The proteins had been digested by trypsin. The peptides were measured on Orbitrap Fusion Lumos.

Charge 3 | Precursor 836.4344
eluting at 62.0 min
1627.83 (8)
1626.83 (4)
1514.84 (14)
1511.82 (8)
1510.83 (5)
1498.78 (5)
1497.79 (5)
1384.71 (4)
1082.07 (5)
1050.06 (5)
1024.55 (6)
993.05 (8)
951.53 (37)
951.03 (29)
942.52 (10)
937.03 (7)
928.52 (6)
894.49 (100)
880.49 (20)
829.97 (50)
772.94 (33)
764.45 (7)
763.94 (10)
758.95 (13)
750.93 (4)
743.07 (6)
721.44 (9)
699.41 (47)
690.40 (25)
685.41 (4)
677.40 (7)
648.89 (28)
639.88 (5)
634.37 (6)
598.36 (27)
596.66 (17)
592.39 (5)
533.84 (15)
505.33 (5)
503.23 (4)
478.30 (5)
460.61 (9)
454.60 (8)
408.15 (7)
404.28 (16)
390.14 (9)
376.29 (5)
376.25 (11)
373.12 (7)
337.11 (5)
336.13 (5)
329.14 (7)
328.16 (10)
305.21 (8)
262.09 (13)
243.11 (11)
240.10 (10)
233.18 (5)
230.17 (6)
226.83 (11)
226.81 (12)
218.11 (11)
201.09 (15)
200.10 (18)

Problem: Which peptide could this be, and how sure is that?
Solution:
#1 (tmtpro)-VTEK(tmtpro)ETTFNELM(ox)NQQA | 0.99

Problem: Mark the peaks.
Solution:
b10²⁺: 894.49
b9²⁺: 829.97
b7²⁺: 699.41
b11²⁺ isotope: 951.53
b8²⁺: 772.94
b11²⁺: 951.03
b6²⁺: 648.89
b5²⁺: 598.36
b7-H2O²⁺: 690.40
y2-H2O: 200.10
b1: 404.28
y2-NH3: 201.09
b4²⁺: 533.84
internal M(ox)N: 262.09
internal NQ: 243.11
y2: 218.11
b11-NH3²⁺: 942.52
y3-H2O: 328.16
b8-H2O²⁺: 763.94
internal M(ox)NQ: 390.14
tag ion: 305.21
y3-NH3: 329.14
b3: 634.37
b12²⁺: 1024.55
b6-H2O²⁺: 639.88
b2: 505.33
a1: 376.29
internal LM(ox)NQ: 503.23

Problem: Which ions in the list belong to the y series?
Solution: y2.

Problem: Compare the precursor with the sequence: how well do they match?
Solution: By calculation the m/z is 836.4363, which means an error of -2.3 ppm.

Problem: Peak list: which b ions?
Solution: b1, b2, b3, b4, b5, b6, b7, b8, b9, b10, b11 and b12.

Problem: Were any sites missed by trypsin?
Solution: Number missed: 1, directly after K4.